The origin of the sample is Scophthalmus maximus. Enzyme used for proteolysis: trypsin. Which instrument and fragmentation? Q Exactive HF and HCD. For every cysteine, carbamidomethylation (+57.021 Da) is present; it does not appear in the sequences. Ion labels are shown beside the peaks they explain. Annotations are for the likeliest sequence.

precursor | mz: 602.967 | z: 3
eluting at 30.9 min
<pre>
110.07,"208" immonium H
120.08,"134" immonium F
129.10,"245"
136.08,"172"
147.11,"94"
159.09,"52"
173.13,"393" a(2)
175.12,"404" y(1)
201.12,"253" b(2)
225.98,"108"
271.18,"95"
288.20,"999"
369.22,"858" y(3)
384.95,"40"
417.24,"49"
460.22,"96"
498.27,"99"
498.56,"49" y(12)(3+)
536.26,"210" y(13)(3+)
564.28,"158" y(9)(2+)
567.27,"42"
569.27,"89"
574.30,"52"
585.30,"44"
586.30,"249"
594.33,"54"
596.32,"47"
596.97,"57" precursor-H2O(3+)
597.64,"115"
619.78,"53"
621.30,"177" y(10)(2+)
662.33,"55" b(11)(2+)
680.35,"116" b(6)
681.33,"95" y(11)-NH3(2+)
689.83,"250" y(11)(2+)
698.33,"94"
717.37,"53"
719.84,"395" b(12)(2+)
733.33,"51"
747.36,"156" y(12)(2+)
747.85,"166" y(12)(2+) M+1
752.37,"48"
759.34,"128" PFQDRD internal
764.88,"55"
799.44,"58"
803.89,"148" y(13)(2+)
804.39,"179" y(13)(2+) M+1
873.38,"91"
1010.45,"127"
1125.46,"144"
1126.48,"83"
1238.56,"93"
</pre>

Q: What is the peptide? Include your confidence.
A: SLLDHNPFQDRDPPR
Estimated confidence: confident, 99%
Other contenders: none in contention